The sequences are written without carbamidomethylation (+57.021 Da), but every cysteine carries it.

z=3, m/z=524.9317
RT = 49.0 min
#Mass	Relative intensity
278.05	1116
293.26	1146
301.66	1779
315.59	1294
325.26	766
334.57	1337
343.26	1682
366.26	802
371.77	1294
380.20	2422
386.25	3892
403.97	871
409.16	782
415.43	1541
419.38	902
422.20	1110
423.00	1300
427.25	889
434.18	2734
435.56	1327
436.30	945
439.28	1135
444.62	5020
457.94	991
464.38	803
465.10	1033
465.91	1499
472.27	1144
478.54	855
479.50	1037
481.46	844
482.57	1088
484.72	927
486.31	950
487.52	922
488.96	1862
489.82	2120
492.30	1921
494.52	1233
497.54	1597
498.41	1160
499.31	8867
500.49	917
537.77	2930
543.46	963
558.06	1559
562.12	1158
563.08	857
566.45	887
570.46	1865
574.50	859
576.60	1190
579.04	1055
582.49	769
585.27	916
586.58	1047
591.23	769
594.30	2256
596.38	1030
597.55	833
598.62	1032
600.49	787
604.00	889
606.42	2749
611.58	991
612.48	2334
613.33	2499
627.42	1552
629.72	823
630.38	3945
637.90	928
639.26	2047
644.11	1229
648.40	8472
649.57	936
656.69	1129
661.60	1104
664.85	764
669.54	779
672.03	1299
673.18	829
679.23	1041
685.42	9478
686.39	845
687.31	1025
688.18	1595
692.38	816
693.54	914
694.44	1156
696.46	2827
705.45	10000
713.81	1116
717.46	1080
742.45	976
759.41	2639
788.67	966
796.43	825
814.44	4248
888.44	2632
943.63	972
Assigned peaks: 278.05: b2, 380.20: b6^2, 386.25: y3, 434.18: b3, 444.62: b7^2, 472.27: y7^2, 499.31: y4, 500.49: y4 isotope, 537.77: b8^2, 570.46: y9^2, 594.30: b9^2, 613.33: b5-17, 630.38: b5, 648.40: y10^2, 685.42: y5, 686.39: y5 isotope, 705.45: y11^2, 759.41: b6, 814.44: y6, 888.44: b7
Proposed peptide: YNRPVEEWLQE(-18.01)K (highly likely, 85%)
Precursor mass error: +0.0 ppm
Share of listed intensity explained: 46%
Backbone bonds with an ion: 8 of 11
Measured neutral mass: 1571.773 Da

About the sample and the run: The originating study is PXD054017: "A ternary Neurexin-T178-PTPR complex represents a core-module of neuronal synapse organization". The study's record names Mus musculus and Rattus norvegicus. Experimental condition: material: brain membrane fraction; genotype: HA-CBLN1 knock-in; treatment: affinity purification with anti-HA-CBLN1; method: Orbitrap Elite, CID top10. The digesting enzyme was trypsin. MS2 resolution: low (0.5 m/z tolerance).